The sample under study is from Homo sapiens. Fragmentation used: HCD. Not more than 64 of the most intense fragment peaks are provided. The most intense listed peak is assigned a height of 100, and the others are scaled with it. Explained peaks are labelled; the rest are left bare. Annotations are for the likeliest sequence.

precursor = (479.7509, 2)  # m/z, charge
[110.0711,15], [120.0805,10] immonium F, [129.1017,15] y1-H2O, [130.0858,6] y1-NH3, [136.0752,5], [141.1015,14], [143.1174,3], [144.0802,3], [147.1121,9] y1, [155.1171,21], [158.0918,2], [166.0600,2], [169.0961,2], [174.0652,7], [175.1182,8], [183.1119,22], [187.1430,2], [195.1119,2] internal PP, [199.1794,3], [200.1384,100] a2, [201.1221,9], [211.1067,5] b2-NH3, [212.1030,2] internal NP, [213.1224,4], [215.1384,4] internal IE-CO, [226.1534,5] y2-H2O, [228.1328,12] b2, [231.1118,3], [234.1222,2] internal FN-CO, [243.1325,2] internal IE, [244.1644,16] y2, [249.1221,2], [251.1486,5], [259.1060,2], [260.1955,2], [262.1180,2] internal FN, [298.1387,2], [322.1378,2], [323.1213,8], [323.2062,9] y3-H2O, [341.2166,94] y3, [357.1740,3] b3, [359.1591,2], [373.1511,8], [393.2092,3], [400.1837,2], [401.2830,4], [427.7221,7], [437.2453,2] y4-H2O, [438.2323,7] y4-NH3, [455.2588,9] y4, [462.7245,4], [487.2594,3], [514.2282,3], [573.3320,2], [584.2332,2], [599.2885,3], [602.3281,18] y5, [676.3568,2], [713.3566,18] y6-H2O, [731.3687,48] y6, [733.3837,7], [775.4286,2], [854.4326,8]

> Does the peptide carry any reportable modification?
No, none to report.

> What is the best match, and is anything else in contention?
  NIEFNPPK - 99%

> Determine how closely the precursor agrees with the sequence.
The calculated value is m/z 479.7533, and the resulting error is -4.9 ppm.

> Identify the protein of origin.
GTP:AMP phosphotransferase AK3, mitochondrial (AK3, Q9UIJ7), residues 139 to 146.

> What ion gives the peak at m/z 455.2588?
m/z 455.2588 = y4; the last 4 residues (NPPK), charge 1+.

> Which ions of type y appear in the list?
y1, y2, y3, y4, y5 and y6.